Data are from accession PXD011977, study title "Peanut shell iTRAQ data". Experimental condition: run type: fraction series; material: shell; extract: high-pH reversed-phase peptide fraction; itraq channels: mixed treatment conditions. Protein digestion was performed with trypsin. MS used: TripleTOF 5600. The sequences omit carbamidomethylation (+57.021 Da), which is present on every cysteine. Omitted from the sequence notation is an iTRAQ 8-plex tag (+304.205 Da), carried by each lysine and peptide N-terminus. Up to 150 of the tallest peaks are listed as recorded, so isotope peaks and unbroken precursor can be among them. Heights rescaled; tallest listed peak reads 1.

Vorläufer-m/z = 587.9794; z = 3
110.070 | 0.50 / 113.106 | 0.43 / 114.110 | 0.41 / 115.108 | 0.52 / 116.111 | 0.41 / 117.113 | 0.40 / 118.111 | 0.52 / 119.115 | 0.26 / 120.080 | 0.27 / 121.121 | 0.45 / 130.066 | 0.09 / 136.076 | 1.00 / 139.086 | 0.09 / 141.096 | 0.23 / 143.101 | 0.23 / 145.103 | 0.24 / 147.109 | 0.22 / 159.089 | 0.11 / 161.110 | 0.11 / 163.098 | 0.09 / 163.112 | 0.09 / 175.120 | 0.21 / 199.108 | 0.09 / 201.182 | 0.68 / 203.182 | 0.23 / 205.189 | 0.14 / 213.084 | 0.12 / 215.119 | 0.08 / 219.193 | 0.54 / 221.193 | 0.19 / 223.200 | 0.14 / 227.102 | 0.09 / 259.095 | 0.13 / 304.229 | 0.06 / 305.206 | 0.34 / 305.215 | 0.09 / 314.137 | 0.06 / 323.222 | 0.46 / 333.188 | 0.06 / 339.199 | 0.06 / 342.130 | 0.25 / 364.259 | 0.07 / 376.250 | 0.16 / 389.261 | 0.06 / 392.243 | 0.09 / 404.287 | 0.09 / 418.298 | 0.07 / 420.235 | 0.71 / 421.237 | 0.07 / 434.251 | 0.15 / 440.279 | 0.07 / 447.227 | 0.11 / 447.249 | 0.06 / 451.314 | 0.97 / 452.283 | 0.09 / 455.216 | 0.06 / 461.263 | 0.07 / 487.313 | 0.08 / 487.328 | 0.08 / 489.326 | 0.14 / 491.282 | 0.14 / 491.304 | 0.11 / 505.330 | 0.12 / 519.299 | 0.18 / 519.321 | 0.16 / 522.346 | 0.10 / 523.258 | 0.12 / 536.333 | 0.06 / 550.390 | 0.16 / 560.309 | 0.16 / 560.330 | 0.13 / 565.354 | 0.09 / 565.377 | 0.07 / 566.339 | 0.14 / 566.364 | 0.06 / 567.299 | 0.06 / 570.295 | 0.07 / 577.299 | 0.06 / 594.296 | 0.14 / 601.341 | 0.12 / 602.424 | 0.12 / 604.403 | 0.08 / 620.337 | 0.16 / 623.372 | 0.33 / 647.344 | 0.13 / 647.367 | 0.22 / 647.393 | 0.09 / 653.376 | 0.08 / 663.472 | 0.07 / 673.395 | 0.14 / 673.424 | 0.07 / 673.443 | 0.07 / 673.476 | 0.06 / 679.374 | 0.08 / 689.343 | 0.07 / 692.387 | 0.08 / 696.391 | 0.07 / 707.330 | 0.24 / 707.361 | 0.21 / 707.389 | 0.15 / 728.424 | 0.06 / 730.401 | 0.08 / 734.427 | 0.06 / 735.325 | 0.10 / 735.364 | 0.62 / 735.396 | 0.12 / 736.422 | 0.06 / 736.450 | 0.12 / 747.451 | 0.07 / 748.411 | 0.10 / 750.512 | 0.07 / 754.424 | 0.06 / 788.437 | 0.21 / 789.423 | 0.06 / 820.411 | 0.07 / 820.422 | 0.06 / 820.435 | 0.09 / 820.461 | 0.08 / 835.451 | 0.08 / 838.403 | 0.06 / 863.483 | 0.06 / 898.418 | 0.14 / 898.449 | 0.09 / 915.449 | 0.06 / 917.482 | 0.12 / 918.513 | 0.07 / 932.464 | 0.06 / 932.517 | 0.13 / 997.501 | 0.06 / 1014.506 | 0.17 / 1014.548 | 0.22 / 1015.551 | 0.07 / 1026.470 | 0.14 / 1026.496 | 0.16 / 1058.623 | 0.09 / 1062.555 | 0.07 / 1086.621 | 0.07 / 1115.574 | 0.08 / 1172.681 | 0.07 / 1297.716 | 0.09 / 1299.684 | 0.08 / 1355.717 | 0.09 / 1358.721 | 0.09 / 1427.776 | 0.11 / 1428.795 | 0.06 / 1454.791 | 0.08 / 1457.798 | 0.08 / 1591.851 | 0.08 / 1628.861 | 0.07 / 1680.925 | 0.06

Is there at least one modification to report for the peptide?
Modifications to report: none.

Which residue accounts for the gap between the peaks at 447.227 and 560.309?
The match is leucine or isoleucine (L/I): gap 113.082, residue mass 113.084.

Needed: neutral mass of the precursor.
1760.916 Da, which is the difference m/z − 1.00728 multiplied by 3.

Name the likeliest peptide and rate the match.
DVQTPEDILNASR - 0.99

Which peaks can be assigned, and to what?
reporter ion at 113.11, reporter ion at 114.11, reporter ion at 115.11, reporter ion at 116.11, reporter ion at 117.11, reporter ion at 118.11, reporter ion at 119.12, reporter ion at 121.12, y1 at 175.12, y3 at 333.19, a1 at 392.24, b1 at 420.24, b1 isotope at 421.24, y4 at 447.23, a2 at 491.30, b2 at 519.30, y5 at 560.31, b3 at 647.37, y6 at 673.40, b4-H2O at 730.40, b4 at 748.41, y7 at 788.44, y8 at 917.48, y9-NH3 at 997.50, y9 at 1014.51, y10 at 1115.57, b9-H2O at 1297.72

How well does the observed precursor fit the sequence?
Referenced to the computed m/z of 587.9810, the error is -2.7 ppm.